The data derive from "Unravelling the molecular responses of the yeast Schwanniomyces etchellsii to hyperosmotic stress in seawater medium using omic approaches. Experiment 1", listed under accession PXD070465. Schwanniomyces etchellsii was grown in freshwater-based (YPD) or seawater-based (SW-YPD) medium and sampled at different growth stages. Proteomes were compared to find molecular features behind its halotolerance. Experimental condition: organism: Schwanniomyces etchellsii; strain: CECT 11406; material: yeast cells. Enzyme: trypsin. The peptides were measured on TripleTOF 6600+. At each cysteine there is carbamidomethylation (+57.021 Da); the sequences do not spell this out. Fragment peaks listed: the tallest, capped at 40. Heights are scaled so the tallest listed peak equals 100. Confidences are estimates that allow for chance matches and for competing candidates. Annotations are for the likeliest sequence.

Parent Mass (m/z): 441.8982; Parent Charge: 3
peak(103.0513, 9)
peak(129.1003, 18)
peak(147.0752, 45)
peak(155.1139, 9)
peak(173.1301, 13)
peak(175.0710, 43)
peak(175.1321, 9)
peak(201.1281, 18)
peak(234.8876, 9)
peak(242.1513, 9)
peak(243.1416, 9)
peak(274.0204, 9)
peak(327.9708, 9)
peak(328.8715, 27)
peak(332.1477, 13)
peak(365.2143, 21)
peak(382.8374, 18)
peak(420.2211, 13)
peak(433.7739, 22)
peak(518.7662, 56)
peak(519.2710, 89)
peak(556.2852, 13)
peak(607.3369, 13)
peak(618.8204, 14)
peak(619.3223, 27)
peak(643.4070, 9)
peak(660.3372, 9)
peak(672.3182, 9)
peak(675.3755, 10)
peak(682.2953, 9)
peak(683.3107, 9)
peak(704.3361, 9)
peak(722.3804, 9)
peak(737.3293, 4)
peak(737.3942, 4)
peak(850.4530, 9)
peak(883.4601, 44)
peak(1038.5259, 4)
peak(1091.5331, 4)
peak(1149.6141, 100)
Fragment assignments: y3 +FAK (365.2143) | y5 +EL (607.3369) | y6 +D (722.3804) | y7 +K (850.4530) | y9^2+ +GE (518.7662) | y10 +I (1149.6141) | y11^2+ +S (618.8204) | b2 +SS (175.0710) | y1-H2O (129.1003) | a2 (147.0752)
Possible identities:
1. SSIGEKDELFAK	firm, 99%
Calculated mass: 1322.6718 Da
Matched intensity: 42%
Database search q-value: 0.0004
Observed mass: 1322.673 Da
Order not fixed by the main ion series: G4-E5, E8-L9, F10-K12